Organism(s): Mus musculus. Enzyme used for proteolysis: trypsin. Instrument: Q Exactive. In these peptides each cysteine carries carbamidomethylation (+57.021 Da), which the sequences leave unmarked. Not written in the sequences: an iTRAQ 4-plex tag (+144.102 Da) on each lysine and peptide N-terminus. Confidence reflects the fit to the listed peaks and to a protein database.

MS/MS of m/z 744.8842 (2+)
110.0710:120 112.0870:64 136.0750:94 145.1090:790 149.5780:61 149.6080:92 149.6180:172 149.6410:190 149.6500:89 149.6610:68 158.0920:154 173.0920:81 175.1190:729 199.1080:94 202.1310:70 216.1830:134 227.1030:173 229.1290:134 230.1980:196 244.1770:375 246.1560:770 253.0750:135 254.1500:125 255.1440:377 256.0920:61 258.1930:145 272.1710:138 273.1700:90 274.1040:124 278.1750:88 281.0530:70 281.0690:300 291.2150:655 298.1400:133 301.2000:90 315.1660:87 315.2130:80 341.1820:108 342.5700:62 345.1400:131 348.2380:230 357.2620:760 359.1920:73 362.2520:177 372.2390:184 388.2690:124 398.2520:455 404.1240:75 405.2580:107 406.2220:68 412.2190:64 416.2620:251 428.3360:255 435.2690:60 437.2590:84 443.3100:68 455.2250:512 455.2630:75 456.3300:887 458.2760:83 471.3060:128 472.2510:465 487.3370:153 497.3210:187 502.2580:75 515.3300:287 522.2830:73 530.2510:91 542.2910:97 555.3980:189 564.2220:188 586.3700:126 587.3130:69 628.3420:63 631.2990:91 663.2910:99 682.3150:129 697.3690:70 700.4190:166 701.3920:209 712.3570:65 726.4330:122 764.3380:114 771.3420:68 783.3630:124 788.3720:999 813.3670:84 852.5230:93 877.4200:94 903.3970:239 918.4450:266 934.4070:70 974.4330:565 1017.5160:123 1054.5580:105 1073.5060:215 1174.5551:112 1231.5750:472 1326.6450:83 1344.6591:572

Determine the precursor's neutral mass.
Multiplying (m/z − 1.00728) by 2 gives a neutral mass of 1487.754 Da.

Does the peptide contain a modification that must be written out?
No, none.

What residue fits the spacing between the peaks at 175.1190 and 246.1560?
The separation is 71.0370, consistent with alanine (A) at residue mass 71.0371.

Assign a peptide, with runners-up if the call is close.
LGTVADCGVPEAR 0.99

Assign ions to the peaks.
- 175.1190: y1
- 246.1560: y2
- 472.2510: y4
- 628.3420: y6
- 788.3720: y7
- 903.3970: y8
- 974.4330: y9
- 1073.5060: y10
- 1174.5551: y11
- 1231.5750: y12
- 258.1930: b1
- 315.2130: b2
- 416.2620: b3
- 515.3300: b4
- 586.3700: b5
- 701.3920: b6
- 918.4450: b8
- 1017.5160: b9
- 158.0920: y1-NH3
- 229.1290: y2-NH3
- 455.2250: y4-NH3
- 771.3420: y7-NH3
- 398.2520: b3-H2O
- 497.3210: b4-H2O
- 230.1980: a1
- 388.2690: a3
- 487.3370: a4
- 199.1080: int. PE-CO
- 227.1030: int. PE
- 254.1500: int. GVP
- 298.1400: int. PEA
- 404.1240: int. ADCG
- 112.0870: immonium R-NH3
- 145.1090: cleaved tag